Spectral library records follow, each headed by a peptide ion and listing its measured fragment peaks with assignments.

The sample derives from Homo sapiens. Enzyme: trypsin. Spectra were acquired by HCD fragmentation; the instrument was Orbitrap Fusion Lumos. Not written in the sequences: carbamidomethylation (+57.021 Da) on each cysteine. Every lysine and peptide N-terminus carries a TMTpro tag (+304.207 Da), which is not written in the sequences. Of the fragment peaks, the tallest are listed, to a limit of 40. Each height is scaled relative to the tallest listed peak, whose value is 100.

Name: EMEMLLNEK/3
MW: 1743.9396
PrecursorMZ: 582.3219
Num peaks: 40
120.081 3
178.404 26
178.411 51
199.180 4
226.082 4
230.170 6
233.180 3
305.214 9 whole tag
329.696 3
388.288 5
418.299 9
434.258 8 b1
451.320 63 y1
562.352 7 y2-H2O
565.298 7 b2
565.362 3
580.363 16 y2
604.363 7
666.346 5 a3
677.380 14 y3-NH3
693.340 3
694.340 76 b3
694.406 36 y3
695.444 6
705.374 5
719.389 8
790.463 7 y4-NH3
797.386 10 a4
807.490 10 y4
824.381 3
825.381 100 b4
848.431 6
910.470 4 a5
917.454 14
918.456 15
935.464 10
936.467 14
938.465 41 b5
1049.549 5
1051.552 4 b6
Posterior probability: 0.99